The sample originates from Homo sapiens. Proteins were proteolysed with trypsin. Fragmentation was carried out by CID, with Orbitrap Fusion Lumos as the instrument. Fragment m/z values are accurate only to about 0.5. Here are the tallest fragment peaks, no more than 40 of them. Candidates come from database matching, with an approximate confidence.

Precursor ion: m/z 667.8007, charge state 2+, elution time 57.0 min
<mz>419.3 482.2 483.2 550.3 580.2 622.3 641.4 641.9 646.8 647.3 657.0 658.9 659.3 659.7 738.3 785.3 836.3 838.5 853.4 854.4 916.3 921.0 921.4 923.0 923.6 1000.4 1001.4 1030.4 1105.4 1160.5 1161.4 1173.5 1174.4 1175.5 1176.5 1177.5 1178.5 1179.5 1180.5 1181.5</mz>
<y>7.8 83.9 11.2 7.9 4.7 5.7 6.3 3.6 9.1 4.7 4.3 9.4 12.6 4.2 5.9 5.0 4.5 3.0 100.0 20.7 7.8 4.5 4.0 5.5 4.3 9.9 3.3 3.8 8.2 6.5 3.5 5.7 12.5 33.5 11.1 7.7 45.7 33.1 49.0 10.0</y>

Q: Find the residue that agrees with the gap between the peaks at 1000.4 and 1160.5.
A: The peaks are 160.1 apart, matching cysteine (C) with carbamidomethylation with residue mass 160.0.

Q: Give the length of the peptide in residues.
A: The peptide is 8 residues long.

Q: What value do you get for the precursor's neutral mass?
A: 1333.587 Da, calculated as (m/z − 1.00728) × 2.

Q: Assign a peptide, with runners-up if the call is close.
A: (tmtpro)-NMGMDFC(cam)R (prob. 0.99)

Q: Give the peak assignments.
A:
- 419.3: b1
- 482.2: y3
- 483.2: y3 13C
- 550.3: b2
- 580.2: y4-17
- 658.9: prec-18^2
- 738.3: b4
- 785.3: y6
- 836.3: b5-17
- 853.4: b5
- 854.4: b5 13C
- 916.3: y7
- 1000.4: b6
- 1001.4: b6 13C
- 1160.5: b7
- 1161.4: b7 13C

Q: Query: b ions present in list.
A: b1, b2, b4, b5, b6 and b7.

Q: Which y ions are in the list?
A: y3, y6 and y7.